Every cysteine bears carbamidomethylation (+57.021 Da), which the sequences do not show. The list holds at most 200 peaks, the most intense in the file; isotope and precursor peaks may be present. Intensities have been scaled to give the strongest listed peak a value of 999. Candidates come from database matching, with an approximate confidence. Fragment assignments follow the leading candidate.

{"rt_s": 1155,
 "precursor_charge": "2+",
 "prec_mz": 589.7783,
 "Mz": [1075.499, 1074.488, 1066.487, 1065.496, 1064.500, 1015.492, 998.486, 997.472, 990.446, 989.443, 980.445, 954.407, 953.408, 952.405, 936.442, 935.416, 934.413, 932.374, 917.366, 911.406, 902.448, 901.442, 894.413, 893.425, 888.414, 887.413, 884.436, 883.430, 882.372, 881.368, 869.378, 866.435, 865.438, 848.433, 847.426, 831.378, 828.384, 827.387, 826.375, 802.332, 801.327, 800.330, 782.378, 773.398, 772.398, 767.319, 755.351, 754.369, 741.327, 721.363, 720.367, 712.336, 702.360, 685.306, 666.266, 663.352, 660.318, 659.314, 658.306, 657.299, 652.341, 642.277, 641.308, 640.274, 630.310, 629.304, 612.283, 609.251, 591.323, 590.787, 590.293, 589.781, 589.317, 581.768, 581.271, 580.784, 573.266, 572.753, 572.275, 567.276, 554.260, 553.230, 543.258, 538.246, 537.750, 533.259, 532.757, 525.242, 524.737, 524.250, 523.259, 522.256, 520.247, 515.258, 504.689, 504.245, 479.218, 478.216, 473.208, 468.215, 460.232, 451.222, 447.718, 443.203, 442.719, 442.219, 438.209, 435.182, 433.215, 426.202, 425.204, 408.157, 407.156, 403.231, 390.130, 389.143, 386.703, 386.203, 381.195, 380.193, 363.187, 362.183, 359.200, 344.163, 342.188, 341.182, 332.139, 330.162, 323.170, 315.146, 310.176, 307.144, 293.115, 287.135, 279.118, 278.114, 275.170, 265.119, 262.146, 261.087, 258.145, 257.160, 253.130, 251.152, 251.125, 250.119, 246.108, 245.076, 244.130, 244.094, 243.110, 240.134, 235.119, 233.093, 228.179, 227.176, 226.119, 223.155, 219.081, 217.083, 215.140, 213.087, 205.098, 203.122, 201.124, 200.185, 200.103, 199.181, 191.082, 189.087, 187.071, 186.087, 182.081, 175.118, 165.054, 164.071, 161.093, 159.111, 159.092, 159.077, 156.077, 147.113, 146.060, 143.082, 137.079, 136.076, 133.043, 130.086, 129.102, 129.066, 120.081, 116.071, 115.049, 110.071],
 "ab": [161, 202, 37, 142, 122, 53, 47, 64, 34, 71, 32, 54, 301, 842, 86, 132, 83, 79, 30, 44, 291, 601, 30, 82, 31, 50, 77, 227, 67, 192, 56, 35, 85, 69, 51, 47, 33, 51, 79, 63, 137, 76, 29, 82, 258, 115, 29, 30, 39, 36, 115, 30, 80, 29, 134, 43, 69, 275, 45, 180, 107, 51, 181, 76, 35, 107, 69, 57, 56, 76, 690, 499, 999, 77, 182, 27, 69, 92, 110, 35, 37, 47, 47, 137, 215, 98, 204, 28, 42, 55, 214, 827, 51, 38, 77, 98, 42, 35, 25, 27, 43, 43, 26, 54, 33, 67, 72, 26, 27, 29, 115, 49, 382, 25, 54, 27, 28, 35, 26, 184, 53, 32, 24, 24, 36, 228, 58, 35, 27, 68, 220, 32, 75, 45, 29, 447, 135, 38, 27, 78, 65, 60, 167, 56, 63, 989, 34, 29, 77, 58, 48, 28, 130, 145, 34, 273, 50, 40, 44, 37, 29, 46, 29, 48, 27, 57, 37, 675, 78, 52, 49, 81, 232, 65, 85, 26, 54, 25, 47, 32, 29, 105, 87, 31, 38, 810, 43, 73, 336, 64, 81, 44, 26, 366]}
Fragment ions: 182.081 y1 | 310.176 y2 | 425.204 y3 | 522.256 y4 | 659.314 y5 | 330.162 y5++ | 772.398 y6 | 901.442 y7 | 451.222 y7++ | 1064.500 y8 | 532.757 y8++ | 278.114 b2 | 407.156 b3 | 657.299 b5 | 869.378 b7 | 997.472 b8 | 164.071 y1-H2O | 504.245 y4-H2O | 641.308 y5-H2O | 883.430 y7-H2O | 442.219 y7-H2O++ | 261.087 b2-NH3 | 389.143 b3-H2O | 390.130 b3-NH3 | 640.274 b5-NH3 | 980.445 b8-NH3 | 250.119 a2 | 629.304 a5 | 589.781 precursor++ | 213.087 internal-PD | 223.155 internal-LH-CO | 235.119 internal-HP | 244.130 internal-DK | 251.152 internal-LH | 265.119 internal-YE-CO | 293.115 internal-YE | 341.182 internal-PDK | 362.183 internal-ELH-H2O | 380.193 internal-ELH | 543.258 internal-YELH | 110.071 H immonium | 136.076 Y immonium | 137.079 Y immonium M+1 | 251.125 a2 M+1 | 279.118 b2 M+1 | 342.188 internal-PDK M+1 | 381.195 internal-ELH M+1 | 408.157 b3 M+1 | 442.719 y7-H2O++ M+1 | 523.259 y4 M+1 | 533.259 y8++ M+1 | 630.310 a5 M+1 | 658.306 b5 M+1 | 660.318 y5 M+1 | 773.398 y6 M+1 | 884.436 y7-H2O M+1 | 902.448 y7 M+1 | 1065.496 y8 M+1
Plausible peptides:
1) NYELHPDKY 0.99
Chemical formula: C54H75N13O17
Error: +1.4 ppm
Share of listed intensity explained: 45%
Bonds covered: 8 of 8
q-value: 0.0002

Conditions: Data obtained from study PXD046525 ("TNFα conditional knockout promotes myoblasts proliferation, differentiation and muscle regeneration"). The sample analysed here came from Mus musculus. The proteins were cleaved with trypsin. The fragmentation method was HCD, and the measurements were made on Orbitrap Exploris 480.